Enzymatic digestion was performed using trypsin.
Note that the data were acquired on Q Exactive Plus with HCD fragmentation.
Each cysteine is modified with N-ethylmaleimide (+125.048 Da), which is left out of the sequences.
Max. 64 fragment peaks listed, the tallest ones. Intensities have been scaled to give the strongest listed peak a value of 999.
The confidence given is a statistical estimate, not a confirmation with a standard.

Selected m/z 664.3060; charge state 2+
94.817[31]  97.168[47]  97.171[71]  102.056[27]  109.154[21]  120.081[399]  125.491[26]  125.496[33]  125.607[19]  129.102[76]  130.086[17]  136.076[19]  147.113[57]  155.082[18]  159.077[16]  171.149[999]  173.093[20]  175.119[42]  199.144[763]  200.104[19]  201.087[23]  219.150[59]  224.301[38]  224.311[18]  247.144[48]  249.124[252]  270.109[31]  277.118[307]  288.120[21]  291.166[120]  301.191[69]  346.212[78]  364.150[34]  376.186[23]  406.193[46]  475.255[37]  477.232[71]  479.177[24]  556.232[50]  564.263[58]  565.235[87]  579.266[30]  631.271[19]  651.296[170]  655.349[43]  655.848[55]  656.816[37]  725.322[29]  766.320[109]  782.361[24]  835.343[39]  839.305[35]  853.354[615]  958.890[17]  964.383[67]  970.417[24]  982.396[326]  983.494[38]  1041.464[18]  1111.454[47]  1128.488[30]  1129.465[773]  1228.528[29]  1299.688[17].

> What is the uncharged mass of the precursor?
1326.597 Da, the result of (m/z minus 1.00728) times 2.

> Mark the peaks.
y1 +K (147.113); y3 +GS (291.166); y4 +D (406.193); y5 +A (477.232); y6 +S (564.263); y7 +S (651.296); y8 +D (766.320); y9 +S (853.354); y10 +E (982.396); y11 +F (1129.465); y11^2+ (565.235); y12 +V (1228.528); b2 +VV (199.144); b3 +F (346.212); b4 +E (475.255); y1-H2O (129.102); y1-NH3 (130.086); y9-H2O (835.343); y10-H2O (964.383); y11-H2O (1111.454); y11-H2O^2+ (556.232); a2 (171.149); internal SA (159.077); internal VF-CO (219.150); internal VF (247.144); internal FE-CO (249.124); internal FE (277.118); internal FES (364.150); internal VFE (376.186); internal FESD (479.177); imm. E (102.056); imm. F (120.081)

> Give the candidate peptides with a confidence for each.
1) VVFESDSSADGSK | 0.99

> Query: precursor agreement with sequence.
Calculated m/z: 664.3042; error: +2.6 ppm.